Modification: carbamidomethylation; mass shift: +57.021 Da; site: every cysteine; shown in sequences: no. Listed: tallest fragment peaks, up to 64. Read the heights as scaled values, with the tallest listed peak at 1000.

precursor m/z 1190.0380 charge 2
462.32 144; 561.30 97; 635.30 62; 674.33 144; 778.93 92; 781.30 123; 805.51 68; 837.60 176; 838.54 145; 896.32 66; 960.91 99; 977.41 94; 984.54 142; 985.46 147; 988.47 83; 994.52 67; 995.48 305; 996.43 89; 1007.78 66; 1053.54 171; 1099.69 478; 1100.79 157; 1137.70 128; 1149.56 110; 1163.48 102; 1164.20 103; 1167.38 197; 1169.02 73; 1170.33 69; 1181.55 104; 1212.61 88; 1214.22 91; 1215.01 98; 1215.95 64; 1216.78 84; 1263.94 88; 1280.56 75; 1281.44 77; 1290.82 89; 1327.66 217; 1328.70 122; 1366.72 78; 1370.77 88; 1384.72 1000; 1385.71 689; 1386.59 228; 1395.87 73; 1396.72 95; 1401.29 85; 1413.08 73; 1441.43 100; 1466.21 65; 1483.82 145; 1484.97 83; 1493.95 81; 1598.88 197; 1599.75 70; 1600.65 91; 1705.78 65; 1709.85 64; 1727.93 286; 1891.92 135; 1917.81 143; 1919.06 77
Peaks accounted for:
| m/z | ion |
|---|---|
| 462.32 | y4 |
| 561.30 | y5 |
| 674.33 | y6 |
| 837.60 | y7 |
| 984.54 | y8 |
| 1099.69 | y9 |
| 1212.61 | y10 |
| 1327.66 | y11 |
| 1384.72 | y12 |
| 1483.82 | y13 |
| 1598.88 | y14 |
| 1727.93 | y15 |
| 1053.54 | y18++ |
| 781.30 | b6 |
| 896.32 | b7 |
| 995.48 | b8 |
| 1167.38 | b10 |
| 1280.56 | b11 |
| 1395.87 | b12 |
| 1705.78 | b14 |
| 1917.81 | b16 |
| 1366.72 | y12-H2O |
| 1709.85 | y15-H2O |
| 635.30 | b5-NH3 |
| 977.41 | b8-H2O |
| 1149.56 | b10-H2O |
| 996.43 | b8 iso1 |
| 1100.79 | y9 iso1 |
| 1328.70 | y11 iso1 |
| 1385.71 | y12 iso1 |
| 1484.97 | y13 iso1 |
| 1599.75 | y14 iso1 |
Proposed sequence: CISQYEDVGDIDFYLVDAEK (secure)
PTMs: only the fixed ones
Elemental formula: C105H155N23O38S
Mass error: -0.4 ppm
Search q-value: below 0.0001
Source protein: Aspartate carbamoyltransferase regulatory subunit (B2M23_05790, A0AAC9W2N8)
Species: Eubacterium limosum
Stretches of unproven order: C1-I2, S3-Y5, D17-K20

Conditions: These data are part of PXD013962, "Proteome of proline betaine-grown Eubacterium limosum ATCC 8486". Species: Eubacterium limosum. Sample conditions: strain: ATCC 8486; material: cells; medium: defined medium with 50 mM proline betaine; treatment: growth substrate proline betaine. Protein cleavage by trypsin. MS instrument: Orbitrap Fusion. Expect fragment mass errors of up to 0.5 m/z.